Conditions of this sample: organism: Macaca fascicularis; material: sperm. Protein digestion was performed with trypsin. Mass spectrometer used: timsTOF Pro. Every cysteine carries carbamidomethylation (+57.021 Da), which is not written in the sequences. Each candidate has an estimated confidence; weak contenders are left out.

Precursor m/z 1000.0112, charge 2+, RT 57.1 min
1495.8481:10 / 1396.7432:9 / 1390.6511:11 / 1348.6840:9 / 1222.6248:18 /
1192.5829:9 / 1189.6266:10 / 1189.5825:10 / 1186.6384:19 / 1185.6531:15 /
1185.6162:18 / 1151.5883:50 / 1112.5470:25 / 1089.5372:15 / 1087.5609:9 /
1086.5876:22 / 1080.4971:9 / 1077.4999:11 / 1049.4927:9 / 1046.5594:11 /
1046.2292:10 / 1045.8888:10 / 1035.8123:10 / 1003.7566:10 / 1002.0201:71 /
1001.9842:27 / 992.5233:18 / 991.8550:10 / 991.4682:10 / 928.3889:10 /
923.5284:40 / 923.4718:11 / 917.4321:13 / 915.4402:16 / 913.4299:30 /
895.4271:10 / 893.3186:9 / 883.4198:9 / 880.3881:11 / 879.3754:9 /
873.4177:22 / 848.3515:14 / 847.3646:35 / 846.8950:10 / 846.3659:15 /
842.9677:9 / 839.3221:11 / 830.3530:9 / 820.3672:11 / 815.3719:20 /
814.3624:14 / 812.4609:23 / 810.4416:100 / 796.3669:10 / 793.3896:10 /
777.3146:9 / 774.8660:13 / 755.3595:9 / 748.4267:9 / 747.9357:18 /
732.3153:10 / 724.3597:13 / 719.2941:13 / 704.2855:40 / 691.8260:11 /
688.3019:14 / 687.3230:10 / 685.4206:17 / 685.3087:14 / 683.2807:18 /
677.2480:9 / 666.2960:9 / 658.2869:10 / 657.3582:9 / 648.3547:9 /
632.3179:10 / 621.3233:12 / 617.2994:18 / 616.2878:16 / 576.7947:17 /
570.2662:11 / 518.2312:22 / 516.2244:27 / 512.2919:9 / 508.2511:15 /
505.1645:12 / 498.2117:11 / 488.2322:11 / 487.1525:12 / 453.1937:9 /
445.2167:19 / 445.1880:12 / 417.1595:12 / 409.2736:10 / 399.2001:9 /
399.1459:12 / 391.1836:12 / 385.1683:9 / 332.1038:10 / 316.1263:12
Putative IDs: {"ECSQPVLVYIPPQAELR": "90%"}
PTMs: only the fixed ones; Mass error: -8.3 ppm; Intensity explained: 21%; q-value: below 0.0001; Observed mass: 1998.008 Da; Order not fixed by the main ion series: E1-Q4, P5-L7, P11-R17
Peak annotations: 810.4416 y7, 923.5284 y8, 1086.5876 y9, 1185.6531 y10, 747.9357 y13^2+, 505.1645 b4, 814.3624 b7, 913.4299 b8, 1189.5825 b10, 487.1525 b4-18, 683.2807 b6-18, 796.3669 b7-18, 895.4271 b8-18, 685.4206 internal PVLVYI